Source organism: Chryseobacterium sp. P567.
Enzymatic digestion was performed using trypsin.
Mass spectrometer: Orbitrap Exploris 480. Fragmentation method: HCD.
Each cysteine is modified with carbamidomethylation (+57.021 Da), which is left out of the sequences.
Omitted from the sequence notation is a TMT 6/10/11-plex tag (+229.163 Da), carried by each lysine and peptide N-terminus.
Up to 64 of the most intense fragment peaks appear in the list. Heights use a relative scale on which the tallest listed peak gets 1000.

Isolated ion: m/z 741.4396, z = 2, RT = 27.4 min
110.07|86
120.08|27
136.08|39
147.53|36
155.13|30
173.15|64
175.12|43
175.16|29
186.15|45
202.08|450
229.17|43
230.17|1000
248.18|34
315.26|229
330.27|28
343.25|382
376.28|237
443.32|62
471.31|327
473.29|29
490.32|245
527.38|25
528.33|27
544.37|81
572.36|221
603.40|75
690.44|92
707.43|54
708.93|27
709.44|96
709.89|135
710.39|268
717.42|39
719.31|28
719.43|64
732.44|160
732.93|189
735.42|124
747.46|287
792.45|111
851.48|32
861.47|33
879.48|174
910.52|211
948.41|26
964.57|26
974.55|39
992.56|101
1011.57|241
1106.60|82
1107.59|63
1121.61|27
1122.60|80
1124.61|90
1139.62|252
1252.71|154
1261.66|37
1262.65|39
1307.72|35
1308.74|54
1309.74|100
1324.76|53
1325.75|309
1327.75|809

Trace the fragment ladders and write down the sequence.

For precursor m/z 741.4396 and charge 2+: neutral mass 1480.865 Da.

For the y series, read from the C-terminus and start from water plus a proton (19.018):
y1 376.28: +357.26 = K(+229.16)
y2 490.32: +114.04 = N
y3 603.40: +113.08 = L/I
y4 690.44: +87.04 = S
y5 747.46: +57.02 = G
y6 910.52: +163.06 = Y
y7 1011.57: +101.05 = T
y8 1139.62: +128.05 = Q
From the last y ion to the intact peptide (MH+): 342.25 = L/I with the terminal +229.16

The b ladder begins at 1.007 (a proton) and is read from the N-terminus:
b1 343.25: +342.24 = L/I with the terminal +229.16
b2 471.31: +128.06 = Q
b3 572.36: +101.05 = T
b4 735.42: +163.06 = Y
b5 792.45: +57.03 = G
b6 879.48: +87.03 = S
b7 992.56: +113.08 = L/I
b8 1106.60: +114.04 = N
(MH+ - H2O) less the final b ion: 357.26 = K(+229.16)

Peptide matched to the spectrum: LQTYGSINK, computed mass 1480.866 Da. Caveat: nothing in these steps tells L from I.

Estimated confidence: 0.99
Identified fragments: 136.08 imm. Y | 230.17 intact tag | 315.26 a1+ | 343.25 b1+ | 376.28 y1+ | 443.32 a2+ | 471.31 b2+ | 473.29 y2-NH3+ | 490.32 y2+ | 544.37 a3+ | 572.36 b3+ | 603.40 y3+ | 690.44 y4+ | 707.43 a4+ | 717.42 b4-H2O+ | 732.44 precursor-H2O++ | 732.93 precursor-NH3++ | 735.42 b4+ | 747.46 y5+ | 792.45 b5+ | 851.48 a6+ | 861.47 b6-H2O+ | 879.48 b6+ | 910.52 y6+ | 964.57 a7+ | 974.55 b7-H2O+ | 992.56 b7+ | 1011.57 y7+ | 1106.60 b8+ | 1121.61 y8-H2O+ | 1122.60 y8-NH3+ | 1139.62 y8+